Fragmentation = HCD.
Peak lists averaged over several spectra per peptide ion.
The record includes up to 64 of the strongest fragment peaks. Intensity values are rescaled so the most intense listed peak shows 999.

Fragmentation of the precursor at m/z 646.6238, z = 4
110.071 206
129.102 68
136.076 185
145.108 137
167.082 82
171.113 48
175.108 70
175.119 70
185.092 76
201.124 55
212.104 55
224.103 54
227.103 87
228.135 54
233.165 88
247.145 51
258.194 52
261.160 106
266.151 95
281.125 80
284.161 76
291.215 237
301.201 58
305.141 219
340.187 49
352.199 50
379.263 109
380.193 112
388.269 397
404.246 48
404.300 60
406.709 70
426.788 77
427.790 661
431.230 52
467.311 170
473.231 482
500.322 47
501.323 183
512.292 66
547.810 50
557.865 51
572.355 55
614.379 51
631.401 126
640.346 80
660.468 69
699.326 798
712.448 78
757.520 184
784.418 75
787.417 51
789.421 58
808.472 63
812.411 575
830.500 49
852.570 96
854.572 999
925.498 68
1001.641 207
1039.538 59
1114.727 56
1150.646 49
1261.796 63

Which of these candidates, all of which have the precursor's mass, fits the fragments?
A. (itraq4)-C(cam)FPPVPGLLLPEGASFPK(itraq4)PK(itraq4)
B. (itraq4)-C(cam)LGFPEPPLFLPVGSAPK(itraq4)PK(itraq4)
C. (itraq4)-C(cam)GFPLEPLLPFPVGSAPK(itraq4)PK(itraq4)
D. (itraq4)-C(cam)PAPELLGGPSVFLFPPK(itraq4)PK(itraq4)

Candidate D: (itraq4)-C(cam)PAPELLGGPSVFLFPPK(itraq4)PK(itraq4). Number of matched b and y ions: 6 for A, 6 for B, 6 for C and 19 for D.

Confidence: 99%
What each peak is: 291.22 = y1+, 388.27 = y2+, 660.47 = y3+, 757.52 = y4+, 379.26 = y4++, 854.57 = y5+, 427.79 = y5++, 1001.64 = y6+, 501.32 = y6++, 1114.73 = y7+, 557.87 = y7++, 1261.80 = y8+, 631.40 = y8++, 305.14 = b1+, 473.23 = b3+, 699.33 = b5+, 812.41 = b6+, 925.50 = b7+, 1039.54 = b9+, 784.42 = a6+, 167.08 = int(PS-H2O), 171.11 = int(LG), 185.09 = int(PS), 212.10 = int(GGP), 227.10 = int(PE), 228.14 = int(LGG), 233.17 = int(FL-CO), 247.15 = int(VF), 261.16 = int(FL), 266.15 = int(PAP), 284.16 = int(PSV), 340.19 = int(PEL), 431.23 = int(PSVF), 467.31 = int(PPK(itraq4)), 614.38 = int(FPPK(itraq4)), 145.11 = cleaved tag